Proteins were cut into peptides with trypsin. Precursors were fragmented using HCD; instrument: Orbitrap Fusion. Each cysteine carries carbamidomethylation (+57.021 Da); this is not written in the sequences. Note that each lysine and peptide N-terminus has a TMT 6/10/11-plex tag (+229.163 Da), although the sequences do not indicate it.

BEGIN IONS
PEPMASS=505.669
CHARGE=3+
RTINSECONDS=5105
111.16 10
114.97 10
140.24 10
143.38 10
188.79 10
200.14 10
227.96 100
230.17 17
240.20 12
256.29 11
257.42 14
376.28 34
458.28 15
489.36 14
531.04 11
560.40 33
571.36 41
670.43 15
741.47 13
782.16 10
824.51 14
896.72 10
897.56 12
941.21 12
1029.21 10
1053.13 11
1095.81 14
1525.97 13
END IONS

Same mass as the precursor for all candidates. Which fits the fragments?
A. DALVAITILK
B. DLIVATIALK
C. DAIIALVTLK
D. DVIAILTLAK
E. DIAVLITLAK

It's B: DLIVATIALK. Matching b and y ions: 2 for A, 7 for B, 2 for C, 3 for D and 4 for E.

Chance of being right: 99%
Peak identities: cleaved tag = 230.17 | y1 = 376.28 | b2 = 458.28 | y2 = 489.36 | y3 = 560.40 | b3 = 571.36 | b4 = 670.43 | b5 = 741.47 | b6-H2O = 824.51